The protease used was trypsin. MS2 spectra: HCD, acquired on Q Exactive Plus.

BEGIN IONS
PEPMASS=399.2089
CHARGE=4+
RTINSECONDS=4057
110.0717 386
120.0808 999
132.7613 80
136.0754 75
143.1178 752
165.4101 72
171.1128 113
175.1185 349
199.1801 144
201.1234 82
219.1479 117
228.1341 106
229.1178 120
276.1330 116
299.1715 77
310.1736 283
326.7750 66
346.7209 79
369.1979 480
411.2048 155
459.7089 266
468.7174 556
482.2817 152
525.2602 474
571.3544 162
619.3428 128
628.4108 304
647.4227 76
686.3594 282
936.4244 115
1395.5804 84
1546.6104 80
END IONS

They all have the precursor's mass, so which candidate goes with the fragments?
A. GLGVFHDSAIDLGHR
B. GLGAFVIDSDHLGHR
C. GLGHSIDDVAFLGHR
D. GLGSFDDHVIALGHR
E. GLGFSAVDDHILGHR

B, namely GLGAFVIDSDHLGHR.

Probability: 99%
Peak identities: imm. H at 110.0717, imm. F at 120.0808, a(2)+ at 143.1178, b(2)+ at 171.1128, y(1)+ at 175.1185, ID-CO internal at 201.1234, b(3)+ at 228.1341, ID internal at 229.1178, GAF internal at 276.1330, b(4)+ at 299.1715, y(5)++ at 310.1736, y(3)+ at 369.1979, y(7)++ at 411.2048, y(8)-H2O++ at 459.7089, y(8)++ at 468.7174, y(4)+ at 482.2817, y(9)++ at 525.2602, y(5)+ at 619.3428, y(8)+ at 936.4244